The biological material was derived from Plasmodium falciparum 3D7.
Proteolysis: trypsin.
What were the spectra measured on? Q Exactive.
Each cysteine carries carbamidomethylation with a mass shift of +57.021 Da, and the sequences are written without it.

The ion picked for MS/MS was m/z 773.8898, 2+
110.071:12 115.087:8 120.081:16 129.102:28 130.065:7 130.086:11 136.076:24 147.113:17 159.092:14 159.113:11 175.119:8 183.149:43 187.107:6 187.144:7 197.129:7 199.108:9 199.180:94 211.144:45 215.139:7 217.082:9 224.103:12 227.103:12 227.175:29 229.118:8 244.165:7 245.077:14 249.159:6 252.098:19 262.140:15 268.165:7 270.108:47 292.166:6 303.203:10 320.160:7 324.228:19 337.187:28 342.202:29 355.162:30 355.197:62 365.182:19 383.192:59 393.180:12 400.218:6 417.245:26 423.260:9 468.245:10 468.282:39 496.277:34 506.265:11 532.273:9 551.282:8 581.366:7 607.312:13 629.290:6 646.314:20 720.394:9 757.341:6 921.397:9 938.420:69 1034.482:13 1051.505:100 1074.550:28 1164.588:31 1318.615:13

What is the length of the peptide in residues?
14 residues.

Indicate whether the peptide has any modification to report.
Yes, modified as follows: deamidation on N1.

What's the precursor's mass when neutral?
The calculation (m/z − 1.00728) × 2 returns 1545.765 Da.

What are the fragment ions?
147.113 -> y_1 +K | 303.203 -> y_3 +GV | 417.245 -> y_4 +N | 532.273 -> y_5 +D | 646.314 -> y_6 +N | 938.420 -> y_8 +YE | 1051.505 -> y_9 +I | 1164.588 -> y_10 +I | 270.108 -> b_3 +N[Deamidated]GP | 383.192 -> b_4 +L | 496.277 -> b_5 +I | 129.102 -> y_1-H2O | 130.086 -> y_1-NH3 | 400.218 -> y_4-NH3 | 629.290 -> y_6-NH3 | 757.341 -> y_7-H2O | 921.397 -> y_8-NH3 | 1034.482 -> y_9-NH3 | 252.098 -> b_3-H2O | 365.182 -> b_4-H2O | 355.197 -> a_4 | 468.282 -> a_5 | 183.149 -> internal-PL-CO | 199.180 -> internal-LI-CO | 211.144 -> internal-PL | 227.175 -> internal-LI | 268.165 -> internal-GPL | 324.228 -> internal-PLI | 136.076 -> immonium Y

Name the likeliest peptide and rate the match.
N[Deamidated]GPLIIYENDNGVK
Match probability: 98%

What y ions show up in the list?
y1, y3, y4, y5, y6, y8, y9 and y10.

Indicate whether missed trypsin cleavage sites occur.
Zero missed sites.

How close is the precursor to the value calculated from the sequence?
The calculated m/z equals 773.8910; accordingly, the error equals -1.6 ppm.

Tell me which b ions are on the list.
b3, b4 and b5.